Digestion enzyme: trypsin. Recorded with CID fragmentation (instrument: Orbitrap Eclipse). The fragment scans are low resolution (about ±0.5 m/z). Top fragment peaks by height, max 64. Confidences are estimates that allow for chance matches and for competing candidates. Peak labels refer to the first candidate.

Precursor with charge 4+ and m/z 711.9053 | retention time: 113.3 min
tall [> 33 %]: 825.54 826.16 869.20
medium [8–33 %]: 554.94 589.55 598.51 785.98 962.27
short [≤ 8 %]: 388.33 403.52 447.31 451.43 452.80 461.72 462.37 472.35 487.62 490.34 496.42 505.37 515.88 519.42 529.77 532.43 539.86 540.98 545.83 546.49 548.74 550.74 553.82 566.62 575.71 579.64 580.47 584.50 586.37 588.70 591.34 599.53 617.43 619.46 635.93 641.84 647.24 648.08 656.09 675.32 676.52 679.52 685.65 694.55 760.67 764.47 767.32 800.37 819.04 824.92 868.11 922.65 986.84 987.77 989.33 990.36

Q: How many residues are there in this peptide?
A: Residues: 21.

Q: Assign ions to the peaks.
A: 447.31 y5, 546.49 y6, 656.09 y10²⁺, 869.20 y14²⁺, 962.27 y15²⁺, 785.98 y16³⁺, 922.65 b6, 554.94 b7²⁺, 598.51 b8²⁺, 589.55 b8-H2O²⁺

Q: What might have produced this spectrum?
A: AATFVK[TMTpro]WSPLENK[TMTpro]FAVGSGAR - 0.99

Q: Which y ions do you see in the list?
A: y5, y6, y10, y14, y15 and y16.

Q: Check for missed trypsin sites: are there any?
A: Missed cleavages: 2; C-terminal to K6 and K13.